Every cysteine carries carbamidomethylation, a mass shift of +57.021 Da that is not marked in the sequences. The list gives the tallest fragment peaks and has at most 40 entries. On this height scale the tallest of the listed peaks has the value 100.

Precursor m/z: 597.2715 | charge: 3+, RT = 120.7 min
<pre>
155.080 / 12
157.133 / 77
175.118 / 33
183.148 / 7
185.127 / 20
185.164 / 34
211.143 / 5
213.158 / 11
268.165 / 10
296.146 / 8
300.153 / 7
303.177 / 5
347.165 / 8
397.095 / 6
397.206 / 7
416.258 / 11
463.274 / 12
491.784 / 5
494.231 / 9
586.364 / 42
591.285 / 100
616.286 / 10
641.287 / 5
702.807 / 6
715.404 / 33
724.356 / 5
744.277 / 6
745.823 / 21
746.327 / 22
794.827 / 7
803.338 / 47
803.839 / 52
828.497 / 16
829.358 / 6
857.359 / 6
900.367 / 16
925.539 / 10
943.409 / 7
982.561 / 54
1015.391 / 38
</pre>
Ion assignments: 175.118 is y1 | 347.165 is y3 | 494.231 is y4 | 591.285 is y5 | 296.146 is y5++ | 745.823 is y13++ | 803.338 is y14++ | 185.127 is b2 | 300.153 is b3 | 744.277 is b7 | 857.359 is b8 | 794.827 is y14-NH3++ | 157.133 is a2 | 397.095 is internal DSGD(na) | 746.327 is y13++ iso1 | 803.839 is y14++ iso1
Best candidate: ALDSGDYLLNDPFGDR plus a sodium ion in place of a proton (+21.982 Da), site not determined
Chance of being right: 90%
Alternative assignments: nothing close

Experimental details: Protease used: trypsin. Measured on Q Exactive.